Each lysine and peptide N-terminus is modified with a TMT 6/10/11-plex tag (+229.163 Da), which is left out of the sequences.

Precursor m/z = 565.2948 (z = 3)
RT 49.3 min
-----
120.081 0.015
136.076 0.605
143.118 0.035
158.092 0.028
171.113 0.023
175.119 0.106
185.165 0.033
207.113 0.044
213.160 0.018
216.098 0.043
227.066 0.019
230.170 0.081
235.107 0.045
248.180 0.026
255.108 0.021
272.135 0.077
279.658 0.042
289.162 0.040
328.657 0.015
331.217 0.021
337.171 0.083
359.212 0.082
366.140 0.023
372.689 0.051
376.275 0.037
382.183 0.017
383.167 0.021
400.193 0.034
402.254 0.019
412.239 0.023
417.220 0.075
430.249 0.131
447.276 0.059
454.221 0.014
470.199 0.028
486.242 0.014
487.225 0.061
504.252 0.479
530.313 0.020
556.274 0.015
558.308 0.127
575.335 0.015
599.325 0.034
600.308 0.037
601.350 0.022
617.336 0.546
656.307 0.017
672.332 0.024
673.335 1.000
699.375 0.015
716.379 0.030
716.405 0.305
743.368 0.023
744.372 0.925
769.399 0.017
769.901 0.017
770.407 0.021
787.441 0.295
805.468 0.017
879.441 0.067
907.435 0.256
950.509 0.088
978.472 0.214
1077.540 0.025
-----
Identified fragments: 175.119 = y1; 289.162 = y2; 417.220 = y3; 504.252 = y4; 617.336 = y5; 716.405 = y6; 787.441 = y7; 950.509 = y8; 359.212 = b1; 430.249 = b2; 558.308 = b3; 673.335 = b4; 744.372 = b5; 907.435 = b6; 978.472 = b7; 1077.540 = b8; 158.092 = y1-NH3; 272.135 = y2-NH3; 400.193 = y3-NH3; 486.242 = y4-H2O; 487.225 = y4-NH3; 599.325 = y5-H2O; 600.308 = y5-NH3; 699.375 = y6-NH3; 412.239 = b2-H2O; 656.307 = b4-NH3; 331.217 = a1; 402.254 = a2; 530.313 = a3; 716.379 = a5; 879.441 = a6; 143.118 = AV-CO internal; 171.113 = AV internal; 185.165 = VL-CO internal; 207.113 = AY-CO internal; 213.160 = VL internal; 216.098 = SQ internal; 235.107 = AY internal; 136.076 = imm Y; 230.170 = whole tag
Match: EAQDAYAVLSQNR
Posterior probability: 99%
Modifications: only the fixed ones
Formula: C69[13C]4H117N20[15N]O25
Error: -0.5 ppm
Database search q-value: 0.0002
Precursor neutral mass: 1692.863 Da

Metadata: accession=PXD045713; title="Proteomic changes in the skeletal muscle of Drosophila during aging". Taxonomy: Drosophila melanogaster. Sample conditions: run type: fraction series; strain: w1118; material: thorax (skeletal muscle), male; mixed conditions: age 1 week and 8 weeks; fraction: 8. Proteolytic enzyme: trypsin. The mass spectrometer used was Orbitrap Fusion, with HCD as the fragmentation method.